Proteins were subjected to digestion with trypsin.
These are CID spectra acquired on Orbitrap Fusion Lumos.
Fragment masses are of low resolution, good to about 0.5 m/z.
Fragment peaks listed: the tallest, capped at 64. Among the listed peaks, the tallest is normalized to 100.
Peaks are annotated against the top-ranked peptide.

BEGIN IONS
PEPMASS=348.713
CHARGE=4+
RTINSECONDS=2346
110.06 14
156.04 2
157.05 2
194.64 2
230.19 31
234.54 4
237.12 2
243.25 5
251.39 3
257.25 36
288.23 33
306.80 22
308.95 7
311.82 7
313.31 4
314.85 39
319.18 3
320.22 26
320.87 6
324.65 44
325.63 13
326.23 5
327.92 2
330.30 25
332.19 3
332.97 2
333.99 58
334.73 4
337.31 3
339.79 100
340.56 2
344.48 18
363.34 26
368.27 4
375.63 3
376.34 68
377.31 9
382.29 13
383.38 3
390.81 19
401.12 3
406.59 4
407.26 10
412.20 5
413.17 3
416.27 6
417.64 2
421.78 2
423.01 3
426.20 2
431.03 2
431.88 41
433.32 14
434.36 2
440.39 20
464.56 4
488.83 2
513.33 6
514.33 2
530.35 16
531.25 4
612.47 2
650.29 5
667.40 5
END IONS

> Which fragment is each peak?
y_1+ +K(+229.16): 376.34
y_2++ +H: 257.25
y_3+ +V: 612.47
y_3++: 306.80
y_4++ +L: 363.34
y_5++ +H: 431.88
y_5+++: 288.23
b_1+ +(+229.16)-W: 416.27
b_2+ +N: 530.35
b_3+ +H: 667.40
b_4++ +L: 390.81
b_5++ +V: 440.39
b_6+++ +H: 339.79
b_3-NH3+: 650.29
precursor-H2O++++: 344.48
immonium H: 110.06
y_1+ M+1: 377.31
b_2+ M+1: 531.25

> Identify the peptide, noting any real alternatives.
(+229.16)-WNHLVHK(+229.16) (very strong, 99%)

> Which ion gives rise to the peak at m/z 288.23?
m/z 288.23 = y_5+++; the last 5 residues (HLVHK), charge 3+.

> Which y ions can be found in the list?
y1, y2, y3, y4 and y5.